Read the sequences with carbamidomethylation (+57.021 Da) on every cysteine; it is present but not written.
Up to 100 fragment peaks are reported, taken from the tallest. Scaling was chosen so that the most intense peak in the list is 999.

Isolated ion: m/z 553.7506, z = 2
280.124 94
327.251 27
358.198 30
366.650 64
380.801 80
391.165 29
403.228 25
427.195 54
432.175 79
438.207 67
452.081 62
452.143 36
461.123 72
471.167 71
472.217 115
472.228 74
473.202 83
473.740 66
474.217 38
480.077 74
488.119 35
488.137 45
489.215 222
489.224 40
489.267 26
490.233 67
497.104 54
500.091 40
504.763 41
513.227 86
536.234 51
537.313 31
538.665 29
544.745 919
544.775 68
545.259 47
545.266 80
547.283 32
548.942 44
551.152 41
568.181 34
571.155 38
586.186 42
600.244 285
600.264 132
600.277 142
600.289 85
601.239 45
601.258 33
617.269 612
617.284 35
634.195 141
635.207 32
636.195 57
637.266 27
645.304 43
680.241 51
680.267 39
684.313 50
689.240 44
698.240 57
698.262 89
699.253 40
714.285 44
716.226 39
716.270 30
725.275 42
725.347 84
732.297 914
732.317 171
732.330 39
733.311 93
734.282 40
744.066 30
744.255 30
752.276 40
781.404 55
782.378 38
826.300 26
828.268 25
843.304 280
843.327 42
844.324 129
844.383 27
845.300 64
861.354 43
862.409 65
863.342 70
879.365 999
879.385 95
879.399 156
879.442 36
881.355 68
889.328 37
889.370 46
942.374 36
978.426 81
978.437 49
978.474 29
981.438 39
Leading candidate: QVFDQY[+79.9663]VK
How sure: 0.99
Runners-up: n/a
Modifications: phosphorylation on Y6
Mass error: +1.9 ppm
Matched intensity: 55%
Bonds covered: 5 of 7
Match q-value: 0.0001
Organism: Homo sapiens
Neutral mass: 1105.487 Da
Residues the ladder does not order: Y6-K8
Ions assigned: [(879.365, "y6"), (544.745, "prec-H2O²⁺"), (732.297, "y5"), (617.269, "y4"), (600.244, "y4-NH3"), (843.304, "b6-H2O"), (489.215, "y3"), (600.277, "b5-H2O"), (634.195, "int FDQY[+79.9663]"), (472.217, "b4-H2O"), (473.202, "b4-NH3"), (471.167, "int QY[+79.9663]V"), (490.233, "b4"), (366.650, "y5²⁺"), (978.437, "y7"), (714.285, "y5-H2O"), (861.354, "y6-H2O"), (504.763, "prec-H3PO4²⁺"), (942.374, "b7-H2O"), (601.258, "b5-NH3"), (391.165, "int FDQ")]

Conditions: The sample was taken from Homo sapiens. Experimental condition: strain: HEK293T; material: cell lysate; extract: TiO2 phosphopeptide enrichment. The peptides result from digestion with trypsin.